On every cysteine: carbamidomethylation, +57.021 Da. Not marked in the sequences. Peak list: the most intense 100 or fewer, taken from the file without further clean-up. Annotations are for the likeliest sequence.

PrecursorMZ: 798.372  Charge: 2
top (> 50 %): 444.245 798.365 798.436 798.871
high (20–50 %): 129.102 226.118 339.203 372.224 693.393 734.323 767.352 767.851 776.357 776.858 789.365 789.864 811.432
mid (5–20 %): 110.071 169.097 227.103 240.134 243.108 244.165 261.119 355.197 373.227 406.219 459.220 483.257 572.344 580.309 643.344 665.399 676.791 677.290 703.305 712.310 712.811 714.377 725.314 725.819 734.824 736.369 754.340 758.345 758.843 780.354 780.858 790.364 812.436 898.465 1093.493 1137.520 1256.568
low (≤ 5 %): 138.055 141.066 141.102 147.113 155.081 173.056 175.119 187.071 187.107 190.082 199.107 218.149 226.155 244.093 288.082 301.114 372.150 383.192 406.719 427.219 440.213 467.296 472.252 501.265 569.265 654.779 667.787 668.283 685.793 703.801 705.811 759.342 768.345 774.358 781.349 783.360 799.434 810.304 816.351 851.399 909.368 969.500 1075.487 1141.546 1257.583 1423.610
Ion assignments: y1 +K = 147.11, y2 +P = 244.17, y5 +GGN = 472.25, y8 +D[Cation:Ca]LI = 851.40, y11 +ANT = 1137.52, y11^2 = 569.27, y14^2 +ASD = 705.81, y15^2 +G = 734.32, b5 = 459.22, b14^2 = 676.79, b15^2 +P = 725.31, y1-H2O = 129.10, y2-H2O = 226.16, b2-NH3 = 169.10, b3-NH3 = 240.13, b14-H2O^2 = 667.79, b14-NH3^2 = 668.28, parent-H2O^2 = 789.37, parent-NH3^2 = 789.86, parent^2 = 798.37, internal-DAN = 301.11, b14^2 13C = 677.29, b15^2 13C = 725.82, y15^2 13C = 734.82, parent-NH3^2 13C = 790.36, parent^2 13C = 798.87
Possible peptides:
1) KGASDANTDLIGGNPK with a calcium ion in place of two protons (+37.947 Da); the site is not settled - 40%
Measured neutral mass: 1594.729 Da

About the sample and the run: This one is from Bos taurus. Sample conditions: material: rod outer segment membranes. enzyme=trypsin. Peptides were fragmented with HCD and the spectra were recorded on Orbitrap Exploris 480.